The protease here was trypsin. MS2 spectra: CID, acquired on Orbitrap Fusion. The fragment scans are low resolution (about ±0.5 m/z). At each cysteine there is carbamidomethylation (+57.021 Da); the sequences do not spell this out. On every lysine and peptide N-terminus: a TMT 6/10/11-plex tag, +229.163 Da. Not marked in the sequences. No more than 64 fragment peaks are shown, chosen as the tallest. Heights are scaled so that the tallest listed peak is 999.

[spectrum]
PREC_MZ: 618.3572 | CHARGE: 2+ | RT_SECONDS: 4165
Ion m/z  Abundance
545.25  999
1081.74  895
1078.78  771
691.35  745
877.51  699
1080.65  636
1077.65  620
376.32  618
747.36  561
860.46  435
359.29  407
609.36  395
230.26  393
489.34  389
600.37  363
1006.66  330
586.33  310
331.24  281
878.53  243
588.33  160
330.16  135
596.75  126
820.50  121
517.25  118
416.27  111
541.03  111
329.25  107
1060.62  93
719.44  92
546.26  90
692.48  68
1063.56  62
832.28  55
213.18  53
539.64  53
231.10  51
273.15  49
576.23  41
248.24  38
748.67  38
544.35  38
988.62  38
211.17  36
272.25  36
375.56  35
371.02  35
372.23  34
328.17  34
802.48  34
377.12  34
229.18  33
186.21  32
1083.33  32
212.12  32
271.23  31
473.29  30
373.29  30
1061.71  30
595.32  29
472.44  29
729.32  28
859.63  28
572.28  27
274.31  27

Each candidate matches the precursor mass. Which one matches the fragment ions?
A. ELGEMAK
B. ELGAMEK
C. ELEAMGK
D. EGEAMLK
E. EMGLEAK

Candidate D: EGEAMLK.

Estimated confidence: fairly high
Peak annotations: 376.32 y1, 489.34 y2, 691.35 y4, 820.50 y5, 877.51 y6, 359.29 b1, 416.27 b2, 545.25 b3, 747.36 b5, 860.46 b6, 472.44 y2-NH3, 802.48 y5-H2O, 729.32 b5-H2O, 331.24 a1, 517.25 a3, 588.33 a4, 719.44 a5, 609.36 prec-H2O^2, 377.12 y1+i, 546.26 b3+i, 692.48 y4+i, 878.53 y6+i